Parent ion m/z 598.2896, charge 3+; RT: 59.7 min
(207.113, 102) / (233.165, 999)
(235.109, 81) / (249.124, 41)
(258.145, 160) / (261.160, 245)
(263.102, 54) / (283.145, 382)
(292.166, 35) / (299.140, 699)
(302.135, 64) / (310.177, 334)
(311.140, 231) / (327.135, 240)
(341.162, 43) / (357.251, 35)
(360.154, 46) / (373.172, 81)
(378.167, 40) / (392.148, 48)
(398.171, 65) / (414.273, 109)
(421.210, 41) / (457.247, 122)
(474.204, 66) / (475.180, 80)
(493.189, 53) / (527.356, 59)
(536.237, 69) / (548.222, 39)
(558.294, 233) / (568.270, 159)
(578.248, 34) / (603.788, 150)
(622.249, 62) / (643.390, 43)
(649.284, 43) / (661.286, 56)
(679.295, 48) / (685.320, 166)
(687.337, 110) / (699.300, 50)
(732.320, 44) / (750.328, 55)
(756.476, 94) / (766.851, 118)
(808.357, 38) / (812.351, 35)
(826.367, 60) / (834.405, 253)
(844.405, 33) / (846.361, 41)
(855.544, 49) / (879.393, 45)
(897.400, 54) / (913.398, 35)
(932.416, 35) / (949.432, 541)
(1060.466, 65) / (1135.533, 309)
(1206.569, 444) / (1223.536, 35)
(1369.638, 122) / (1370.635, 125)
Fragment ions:
207.113 int(YA-CO)
233.165 a2
235.109 int(YA)
249.124 int(TF)
258.145 int(AK[Carboxymethyl])
261.160 b2
263.102 int(DF)
283.145 int(FY-CO)
292.166 y2-H2O
299.140 int(YY-CO)
302.135 int(K[Carboxymethyl]D)
310.177 y2
311.140 int(FY)
327.135 int(YY)
360.154 int(FET-H2O)
373.172 int(AK[Carboxymethyl]D)
378.167 int(FET)
392.148 int(DFE)
398.171 int(YYA)
421.210 int(YAK[Carboxymethyl])
457.247 y3
474.204 int(FYY)
536.237 int(YAK[Carboxymethyl]D)
558.294 y4
568.270 y8^2+
578.248 int(K[Carboxymethyl]DFE)
603.788 y9^2+
685.320 y10^2+
687.337 y5
766.851 y11^2+
834.405 y6
949.432 y7
1135.533 y8
1206.569 y9
1369.638 y10
1370.635 y10 M+1
Sequence: LFYYAK[Carboxymethyl]DFETFYK, medium, 75%
Observed mass: 1791.847 Da

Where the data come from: Sample origin: Galleria mellonella. Sample conditions: material: saliva; time: larva; medium: beeswax. Digestion: trypsin. The measurements were made on Q Exactive HF.